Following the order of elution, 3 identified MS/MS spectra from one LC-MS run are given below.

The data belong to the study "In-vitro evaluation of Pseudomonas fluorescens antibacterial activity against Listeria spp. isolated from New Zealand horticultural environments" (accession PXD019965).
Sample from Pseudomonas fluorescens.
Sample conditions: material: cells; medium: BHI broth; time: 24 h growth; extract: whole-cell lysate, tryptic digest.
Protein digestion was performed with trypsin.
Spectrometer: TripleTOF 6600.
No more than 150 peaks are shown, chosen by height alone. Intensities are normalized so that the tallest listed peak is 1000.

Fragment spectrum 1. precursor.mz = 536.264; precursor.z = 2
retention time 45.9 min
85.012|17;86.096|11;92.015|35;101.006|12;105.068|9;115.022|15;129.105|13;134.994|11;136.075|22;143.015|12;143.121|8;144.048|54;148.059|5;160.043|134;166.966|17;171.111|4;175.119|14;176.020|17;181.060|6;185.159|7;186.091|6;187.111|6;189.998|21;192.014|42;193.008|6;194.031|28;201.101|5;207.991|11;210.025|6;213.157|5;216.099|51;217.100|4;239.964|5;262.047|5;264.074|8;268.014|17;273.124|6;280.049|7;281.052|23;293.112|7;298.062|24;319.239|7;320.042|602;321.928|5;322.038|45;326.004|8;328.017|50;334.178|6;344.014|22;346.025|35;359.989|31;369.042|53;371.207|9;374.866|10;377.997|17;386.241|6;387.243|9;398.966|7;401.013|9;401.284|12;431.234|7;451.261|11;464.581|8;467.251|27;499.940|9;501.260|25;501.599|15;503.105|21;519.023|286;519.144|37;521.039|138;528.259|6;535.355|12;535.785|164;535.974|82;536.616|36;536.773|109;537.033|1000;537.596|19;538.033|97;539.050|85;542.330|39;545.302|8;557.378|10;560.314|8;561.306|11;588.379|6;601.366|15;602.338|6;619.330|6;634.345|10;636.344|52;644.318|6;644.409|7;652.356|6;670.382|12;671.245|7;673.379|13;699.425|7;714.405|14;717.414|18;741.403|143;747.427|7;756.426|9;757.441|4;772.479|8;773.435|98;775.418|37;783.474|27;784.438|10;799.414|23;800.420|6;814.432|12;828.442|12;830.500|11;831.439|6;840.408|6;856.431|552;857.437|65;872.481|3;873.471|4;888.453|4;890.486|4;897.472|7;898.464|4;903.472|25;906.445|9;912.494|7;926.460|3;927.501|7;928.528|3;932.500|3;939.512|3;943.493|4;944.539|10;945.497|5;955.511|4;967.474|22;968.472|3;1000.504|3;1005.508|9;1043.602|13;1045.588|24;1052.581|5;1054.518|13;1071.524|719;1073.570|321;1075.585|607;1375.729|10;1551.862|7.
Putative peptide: SQGYNAYIR, strong, 90%
Explained intensity: 22%
Annotated peaks: 175.119 = y1, 451.261 = y3, 636.344 = y5, 799.414 = y6, 856.431 = y7, 216.099 = b2, 273.124 = b3, 619.330 = y5-NH3, 967.474 = y8-NH3, 1071.524 = parent, 86.096 = imm L/I, 136.075 = imm Y, 217.100 = b2 13C, 800.420 = y6 13C, 857.437 = y7 13C, 968.472 = y8-NH3 13C

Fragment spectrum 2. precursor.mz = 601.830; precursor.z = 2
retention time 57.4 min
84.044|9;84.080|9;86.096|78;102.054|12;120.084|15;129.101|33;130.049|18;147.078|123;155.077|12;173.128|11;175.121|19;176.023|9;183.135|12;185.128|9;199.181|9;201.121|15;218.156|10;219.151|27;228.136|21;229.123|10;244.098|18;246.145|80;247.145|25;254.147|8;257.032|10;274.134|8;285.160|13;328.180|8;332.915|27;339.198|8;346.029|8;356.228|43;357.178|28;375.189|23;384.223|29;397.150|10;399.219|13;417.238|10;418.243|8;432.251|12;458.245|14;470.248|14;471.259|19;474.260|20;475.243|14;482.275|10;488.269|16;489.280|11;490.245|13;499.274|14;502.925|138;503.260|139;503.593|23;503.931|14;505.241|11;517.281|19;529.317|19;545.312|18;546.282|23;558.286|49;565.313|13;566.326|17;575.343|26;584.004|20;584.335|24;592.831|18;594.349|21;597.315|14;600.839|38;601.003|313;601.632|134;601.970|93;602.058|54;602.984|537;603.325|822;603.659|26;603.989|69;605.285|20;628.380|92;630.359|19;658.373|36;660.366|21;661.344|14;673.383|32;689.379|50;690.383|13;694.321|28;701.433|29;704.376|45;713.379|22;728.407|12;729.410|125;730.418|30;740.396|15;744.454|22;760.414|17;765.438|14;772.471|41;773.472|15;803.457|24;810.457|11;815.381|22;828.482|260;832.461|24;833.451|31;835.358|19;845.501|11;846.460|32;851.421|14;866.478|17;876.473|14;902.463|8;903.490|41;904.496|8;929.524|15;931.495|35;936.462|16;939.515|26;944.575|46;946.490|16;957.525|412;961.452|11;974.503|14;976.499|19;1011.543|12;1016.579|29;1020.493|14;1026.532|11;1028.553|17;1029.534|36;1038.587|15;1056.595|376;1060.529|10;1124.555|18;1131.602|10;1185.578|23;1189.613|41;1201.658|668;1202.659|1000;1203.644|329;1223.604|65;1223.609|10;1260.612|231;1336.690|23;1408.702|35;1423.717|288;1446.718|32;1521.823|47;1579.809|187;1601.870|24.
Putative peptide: KISESLAVEVQ, strong, 90%
Explained intensity: 30%
Annotated peaks: 147.078 = y1, 246.145 = y2, 375.189 = y3, 474.260 = y4, 658.373 = b6, 729.410 = b7, 828.482 = b8, 957.525 = b9, 1056.595 = b10, 130.049 = y1-NH3, 228.136 = y2-H2O, 229.123 = y2-NH3, 357.178 = y3-H2O, 810.457 = b8-H2O, 939.515 = b9-H2O, 1038.587 = b10-H2O, 592.831 = parent-H2O(2+), 1202.659 = parent, 84.044 = imm E-H2O, 84.080 = imm K-NH3, 86.096 = imm L/I, 102.054 = imm E, 730.418 = b7 13C

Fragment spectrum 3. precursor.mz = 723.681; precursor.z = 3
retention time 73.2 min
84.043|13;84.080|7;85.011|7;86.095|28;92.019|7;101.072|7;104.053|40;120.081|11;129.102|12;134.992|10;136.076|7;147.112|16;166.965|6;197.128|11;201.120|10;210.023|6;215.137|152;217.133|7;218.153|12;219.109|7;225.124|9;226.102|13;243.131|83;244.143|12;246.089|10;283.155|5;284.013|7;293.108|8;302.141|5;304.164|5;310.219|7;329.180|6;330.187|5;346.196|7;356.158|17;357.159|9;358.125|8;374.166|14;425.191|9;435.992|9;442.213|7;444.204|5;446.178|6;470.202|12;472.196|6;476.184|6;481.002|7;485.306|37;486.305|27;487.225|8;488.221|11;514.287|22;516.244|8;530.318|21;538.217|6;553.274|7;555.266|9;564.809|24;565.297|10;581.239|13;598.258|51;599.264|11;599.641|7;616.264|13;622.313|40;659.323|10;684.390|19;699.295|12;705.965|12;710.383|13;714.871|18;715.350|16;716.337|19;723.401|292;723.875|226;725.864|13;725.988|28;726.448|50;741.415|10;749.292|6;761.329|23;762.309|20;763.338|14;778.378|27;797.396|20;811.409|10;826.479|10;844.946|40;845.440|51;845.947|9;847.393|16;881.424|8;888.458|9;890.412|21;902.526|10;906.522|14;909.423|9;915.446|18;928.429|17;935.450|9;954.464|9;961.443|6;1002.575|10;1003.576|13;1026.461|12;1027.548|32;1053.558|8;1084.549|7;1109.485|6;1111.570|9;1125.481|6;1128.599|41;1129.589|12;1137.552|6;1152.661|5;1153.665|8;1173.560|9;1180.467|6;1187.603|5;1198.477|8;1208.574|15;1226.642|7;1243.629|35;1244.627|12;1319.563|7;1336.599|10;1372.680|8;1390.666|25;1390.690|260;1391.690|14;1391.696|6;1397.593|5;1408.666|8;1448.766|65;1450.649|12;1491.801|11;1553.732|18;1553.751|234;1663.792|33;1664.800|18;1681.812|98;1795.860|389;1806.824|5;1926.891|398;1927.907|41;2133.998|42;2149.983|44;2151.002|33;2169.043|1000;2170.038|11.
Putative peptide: ELMNQYFDTPERDLAQAK, very strong, 99%
Explained intensity: 45%
Annotated peaks: 147.112 = y1, 218.153 = y2, 530.318 = y5, 1027.548 = y9, 514.287 = y9(2+), 1128.599 = y10, 564.809 = y10(2+), 1243.629 = y11, 622.313 = y11(2+), 1390.690 = y12, 1553.751 = y13, 1681.812 = y14, 1795.860 = y15, 1926.891 = y16, 243.131 = b2, 374.166 = b3, 488.221 = b4, 616.264 = b5, 129.102 = y1-H2O, 201.120 = y2-NH3, 329.180 = y3-NH3, 1111.570 = y10-NH3, 1372.680 = y12-H2O, 1663.792 = y14-H2O, 225.124 = b2-H2O, 356.158 = b3-H2O, 470.202 = b4-H2O, 598.258 = b5-H2O, 761.329 = b6-H2O, 762.309 = b6-NH3, 1806.824 = b15-NH3, 215.137 = a2, 246.089 = int MN, 84.043 = imm E-H2O, 84.080 = imm K-NH3, 86.095 = imm L/I, 101.072 = imm Q, 104.053 = imm M, 120.081 = imm F, 136.076 = imm Y, 599.264 = b5-H2O 13C, 1244.627 = y11 13C, 1391.690 = y12 13C, 1391.696 = y12 13C, 1664.800 = y14-H2O 13C, 1927.907 = y16 13C